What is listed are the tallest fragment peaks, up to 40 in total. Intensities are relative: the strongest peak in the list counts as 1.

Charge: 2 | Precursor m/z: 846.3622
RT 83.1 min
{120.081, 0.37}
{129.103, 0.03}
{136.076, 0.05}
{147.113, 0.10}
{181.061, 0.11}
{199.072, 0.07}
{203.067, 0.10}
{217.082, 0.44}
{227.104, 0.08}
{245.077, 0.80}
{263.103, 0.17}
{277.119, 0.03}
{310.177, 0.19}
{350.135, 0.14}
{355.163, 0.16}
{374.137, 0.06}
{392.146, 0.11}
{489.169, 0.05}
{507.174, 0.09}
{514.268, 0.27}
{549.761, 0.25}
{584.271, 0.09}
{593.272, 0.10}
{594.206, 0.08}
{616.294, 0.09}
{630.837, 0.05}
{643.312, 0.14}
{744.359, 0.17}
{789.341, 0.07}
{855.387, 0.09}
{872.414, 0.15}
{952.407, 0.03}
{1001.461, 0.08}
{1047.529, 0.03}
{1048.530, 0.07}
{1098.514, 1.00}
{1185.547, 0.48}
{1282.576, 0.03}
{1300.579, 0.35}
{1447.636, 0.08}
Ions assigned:
- 120.081: F immonium
- 129.103: y(1)-18
- 136.076: Y immonium
- 147.113: y(1)
- 203.067: int(DS)
- 217.082: a(2)
- 227.104: int(PE)
- 245.077: b(2)
- 263.103: int(FD)
- 277.119: int(EF)
- 310.177: y(2)
- 350.135: int(FDS)
- 355.163: int(PEQ)
- 374.137: b(3)-18
- 392.146: b(3)
- 489.169: b(4)-18
- 507.174: b(4)
- 514.268: y(4)
- 549.761: y(9)(2+)
- 584.271: y(10)-18(2+)
- 593.272: y(10)(2+)
- 594.206: b(5)
- 643.312: y(5)
- 744.359: y(6)
- 855.387: y(7)-17
- 872.414: y(7)
- 1001.461: y(8)
- 1098.514: y(9)
- 1185.547: y(10)
- 1300.579: y(11)
- 1447.636: y(12)
Proposed sequence: DEFDSPEQTEGFYK
Estimated probability: 99%
Mods: none
Calculated mass: 1690.6999 Da
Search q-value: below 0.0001
Source protein: Ribosomal L1 domain-containing protein 1 (Rsl1d1, Q8BVY0)
Protein's organism: Mus musculus
Precursor neutral mass: 1690.710 Da
Residues the ladder does not order: D1-E2, G11-F12

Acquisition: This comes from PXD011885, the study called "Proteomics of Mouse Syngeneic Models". Sample: Mus musculus. The digestion used trypsin. Measured on Q Exactive (HCD).